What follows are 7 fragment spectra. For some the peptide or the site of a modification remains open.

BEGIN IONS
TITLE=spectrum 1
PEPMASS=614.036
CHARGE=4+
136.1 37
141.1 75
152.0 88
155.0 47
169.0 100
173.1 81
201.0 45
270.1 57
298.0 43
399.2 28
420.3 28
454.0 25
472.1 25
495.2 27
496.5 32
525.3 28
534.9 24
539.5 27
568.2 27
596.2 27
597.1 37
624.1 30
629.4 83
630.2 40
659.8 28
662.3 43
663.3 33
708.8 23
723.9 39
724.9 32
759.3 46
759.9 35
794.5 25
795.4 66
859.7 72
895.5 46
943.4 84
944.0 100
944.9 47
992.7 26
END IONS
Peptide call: none found

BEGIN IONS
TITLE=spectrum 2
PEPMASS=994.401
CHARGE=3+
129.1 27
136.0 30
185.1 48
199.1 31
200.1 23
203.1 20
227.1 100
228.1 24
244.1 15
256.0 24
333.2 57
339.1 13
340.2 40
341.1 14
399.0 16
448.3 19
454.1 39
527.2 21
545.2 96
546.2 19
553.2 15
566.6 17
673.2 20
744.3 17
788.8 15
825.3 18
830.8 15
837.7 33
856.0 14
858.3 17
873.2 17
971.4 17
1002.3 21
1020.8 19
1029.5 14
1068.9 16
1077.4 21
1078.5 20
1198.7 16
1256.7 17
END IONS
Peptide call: none found

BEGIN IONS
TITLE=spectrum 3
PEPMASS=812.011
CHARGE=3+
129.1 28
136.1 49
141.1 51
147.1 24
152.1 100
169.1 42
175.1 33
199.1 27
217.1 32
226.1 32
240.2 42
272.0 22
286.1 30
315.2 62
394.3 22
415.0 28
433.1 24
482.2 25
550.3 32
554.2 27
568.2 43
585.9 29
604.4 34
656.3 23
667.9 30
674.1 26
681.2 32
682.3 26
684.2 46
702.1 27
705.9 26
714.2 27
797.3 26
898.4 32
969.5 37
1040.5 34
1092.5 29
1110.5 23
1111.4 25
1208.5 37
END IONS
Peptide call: SSEESESDSGETPAAATLTTS(ph)PAK via the M+1 peak (95%)
Assigned peaks: {"129.1": "y1-H2O", "147.1": "y1", "175.1": "b2", "315.2": "y3", "415.0": "b4-H2O", "433.1": "b4", "482.2": "y4", "604.4": "b12-H2O 2+", "684.2": "y6", "797.3": "y7", "898.4": "y8", "969.5": "y9", "1040.5": "y10", "1111.4": "y11", "1208.5": "y12"}

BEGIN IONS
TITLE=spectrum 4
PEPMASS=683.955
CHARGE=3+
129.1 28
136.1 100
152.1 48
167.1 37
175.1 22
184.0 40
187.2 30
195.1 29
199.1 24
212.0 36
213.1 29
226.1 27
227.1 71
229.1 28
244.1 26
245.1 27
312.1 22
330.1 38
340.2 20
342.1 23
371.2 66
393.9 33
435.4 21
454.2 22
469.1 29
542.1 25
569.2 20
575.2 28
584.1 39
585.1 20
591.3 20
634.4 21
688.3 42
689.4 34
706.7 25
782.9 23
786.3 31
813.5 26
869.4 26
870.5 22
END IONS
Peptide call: NNPDEEANVVT(ph)PHT(ph)PVR via the M+1 peak (99%)
Assigned peaks: {"175.1": "y1", "229.1": "b2", "371.2": "y3", "393.9": "y6 2+", "435.4": "y7-H3PO4 2+", "454.2": "y4-H3PO4", "542.1": "b10 2+ or a5", "591.3": "y5-H3PO4 or y10-H3PO4 2+", "688.3": "y6-H3PO4", "786.3": "y6", "813.5": "y14-H3PO4 2+", "869.4": "y7-H3PO4"}

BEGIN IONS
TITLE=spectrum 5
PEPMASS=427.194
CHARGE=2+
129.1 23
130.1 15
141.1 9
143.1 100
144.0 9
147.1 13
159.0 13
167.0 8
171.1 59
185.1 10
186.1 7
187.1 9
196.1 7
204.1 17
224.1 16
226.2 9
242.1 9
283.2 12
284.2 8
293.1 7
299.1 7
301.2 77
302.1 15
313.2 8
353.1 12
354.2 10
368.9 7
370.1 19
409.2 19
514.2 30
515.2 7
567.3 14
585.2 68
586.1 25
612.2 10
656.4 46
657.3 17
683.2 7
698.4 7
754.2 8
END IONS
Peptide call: VAAS(ph)GSPGK (65%); VAASGS(ph)PGK (35%)
These differ only in where the modification sits.
Assigned peaks (top candidate): {"129.1": "y1-H2O", "143.1": "a2", "147.1": "y1", "171.1": "b2", "187.1": "y2-NH3", "204.1": "y2", "224.1": "b3-H2O", "242.1": "b3", "283.2": "y3-H2O", "293.1": "y7-H3PO4 2+", "301.2": "y3", "409.2": "b4", "514.2": "y6-H3PO4", "515.2": "y6-H3PO4 isotope", "585.2": "y7-H3PO4", "586.1": "y7-H3PO4 isotope", "612.2": "y6", "656.4": "y8-H3PO4", "657.3": "y8-H3PO4 isotope", "683.2": "y7", "754.2": "y8"}

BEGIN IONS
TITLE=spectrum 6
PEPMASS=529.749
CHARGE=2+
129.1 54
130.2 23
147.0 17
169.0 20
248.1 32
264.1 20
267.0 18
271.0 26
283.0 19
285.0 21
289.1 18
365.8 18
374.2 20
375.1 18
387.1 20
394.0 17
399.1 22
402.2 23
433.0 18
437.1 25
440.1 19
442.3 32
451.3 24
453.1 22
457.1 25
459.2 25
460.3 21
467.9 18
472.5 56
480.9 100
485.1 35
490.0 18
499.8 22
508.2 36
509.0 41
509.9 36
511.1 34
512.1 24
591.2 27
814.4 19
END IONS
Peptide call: KGPST(ph)PYTK (65%); KGPS(ph)TPYTK (30%)
These differ only in where the modification sits.
Assigned peaks (top candidate): {"129.1": "y1-H2O", "147.0": "y1", "169.0": "b2-NH3", "248.1": "y2", "283.0": "b3", "453.1": "b5-H3PO4", "480.9": "precursor-H3PO4 2+", "508.2": "y4", "591.2": "y5-H3PO4", "814.4": "b8-H3PO4"}

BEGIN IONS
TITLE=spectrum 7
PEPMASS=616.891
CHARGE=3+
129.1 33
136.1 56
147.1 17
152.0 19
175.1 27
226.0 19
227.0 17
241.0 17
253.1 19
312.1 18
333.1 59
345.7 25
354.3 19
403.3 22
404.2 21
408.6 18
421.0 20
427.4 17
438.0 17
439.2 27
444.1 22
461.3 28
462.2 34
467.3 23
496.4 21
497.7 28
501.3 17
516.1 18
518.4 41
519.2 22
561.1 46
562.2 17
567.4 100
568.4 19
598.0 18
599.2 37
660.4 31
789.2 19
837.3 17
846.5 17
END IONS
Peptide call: DHS(ph)SQS(ph)EEEVVEGEK (40%); DHS(ph)S(ph)QSEEEVVEGEK (30%); DHSS(ph)QS(ph)EEEVVEGEK (30%)
These differ only in where the modification sits.
Assigned peaks (top candidate): {"129.1": "y1-H2O", "147.1": "y1", "253.1": "b2", "333.1": "y3", "462.2": "y4", "561.1": "y5", "562.2": "y5 isotope", "660.4": "y6"}

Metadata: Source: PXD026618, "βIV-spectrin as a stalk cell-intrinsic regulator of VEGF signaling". Sample species: Mus musculus. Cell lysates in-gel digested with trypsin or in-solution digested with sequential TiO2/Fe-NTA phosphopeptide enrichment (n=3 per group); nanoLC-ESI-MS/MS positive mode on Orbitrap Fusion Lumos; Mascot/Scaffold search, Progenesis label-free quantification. Recorded on Orbitrap Fusion Lumos. Low-resolution MS/MS; allow 0.5 m/z on fragment masses.